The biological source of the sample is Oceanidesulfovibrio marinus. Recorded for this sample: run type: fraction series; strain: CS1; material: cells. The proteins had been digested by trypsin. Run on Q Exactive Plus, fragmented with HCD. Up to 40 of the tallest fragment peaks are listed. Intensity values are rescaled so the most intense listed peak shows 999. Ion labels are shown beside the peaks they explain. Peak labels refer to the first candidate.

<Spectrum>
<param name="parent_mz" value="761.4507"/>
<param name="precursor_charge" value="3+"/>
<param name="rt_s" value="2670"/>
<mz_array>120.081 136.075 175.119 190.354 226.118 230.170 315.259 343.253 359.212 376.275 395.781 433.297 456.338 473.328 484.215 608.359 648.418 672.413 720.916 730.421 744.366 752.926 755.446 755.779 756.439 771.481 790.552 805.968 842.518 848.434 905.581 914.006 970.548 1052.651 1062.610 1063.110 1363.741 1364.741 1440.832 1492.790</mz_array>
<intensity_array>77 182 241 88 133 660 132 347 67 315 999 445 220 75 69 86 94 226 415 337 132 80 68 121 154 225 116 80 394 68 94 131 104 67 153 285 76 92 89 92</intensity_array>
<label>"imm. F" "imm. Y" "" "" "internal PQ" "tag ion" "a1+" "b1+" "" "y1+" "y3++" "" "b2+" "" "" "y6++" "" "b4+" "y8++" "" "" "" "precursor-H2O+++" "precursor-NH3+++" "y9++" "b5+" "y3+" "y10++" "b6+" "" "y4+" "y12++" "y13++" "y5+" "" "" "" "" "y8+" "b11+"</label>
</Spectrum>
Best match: [TMT6plex]-LISEVAPQYFDGK[TMT6plex]K[TMT6plex] (prob. 0.98)
Mods: a TMT 6/10/11-plex tag on the N-terminus, a TMT 6/10/11-plex tag on K13 and a TMT 6/10/11-plex tag on K14
Molecular formula: C98[13C]12H175N20[15N]3O28
Precursor mass error: +0.5 ppm
Bonds covered: 10 of 13
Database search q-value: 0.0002
Precursor neutral mass: 2281.330 Da
Stretches of unproven order: S3-E4, P7-Q8, G12-K13